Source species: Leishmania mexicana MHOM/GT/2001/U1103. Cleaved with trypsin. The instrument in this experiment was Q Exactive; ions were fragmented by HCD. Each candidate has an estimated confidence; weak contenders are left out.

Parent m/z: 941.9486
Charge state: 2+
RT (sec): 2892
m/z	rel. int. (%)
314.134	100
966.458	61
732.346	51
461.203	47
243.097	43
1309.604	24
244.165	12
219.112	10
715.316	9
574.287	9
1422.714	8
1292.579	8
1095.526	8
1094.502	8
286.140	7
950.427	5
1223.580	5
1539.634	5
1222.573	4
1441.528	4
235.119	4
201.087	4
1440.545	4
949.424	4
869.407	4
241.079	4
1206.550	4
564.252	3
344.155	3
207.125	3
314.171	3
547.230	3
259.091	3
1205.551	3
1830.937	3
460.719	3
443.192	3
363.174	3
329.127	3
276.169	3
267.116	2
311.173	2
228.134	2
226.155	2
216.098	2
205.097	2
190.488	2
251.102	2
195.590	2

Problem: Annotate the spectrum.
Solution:
* 201.087 = internal-EA
* 207.125 = internal-PH-CO
* 216.098 = internal-SQ
* 219.112 = internal-AF
* 235.119 = internal-PH
* 243.097 = b2
* 276.169 = y2
* 286.140 = a3
* 314.134 = b3
* 329.127 = internal-PAC[+57.0215]
* 344.155 = internal-SQQ
* 363.174 = internal-QPH
* 443.192 = b4-H2O
* 461.203 = b4
* 547.230 = y4-NH3
* 564.252 = y4
* 574.287 = b5
* 715.316 = y6-NH3
* 732.346 = y6
* 869.407 = y7
* 949.424 = y8-NH3
* 966.458 = y8
* 1205.551 = y10-NH3
* 1206.550 = y10-NH3 isotope
* 1222.573 = y10
* 1223.580 = y10 isotope
* 1292.579 = y11-NH3
* 1309.604 = y11

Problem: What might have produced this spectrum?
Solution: [+42.0106]-AEAFLSQQPHPAC[+57.0215]QTR, 0.99

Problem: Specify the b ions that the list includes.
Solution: b2, b3, b4 and b5.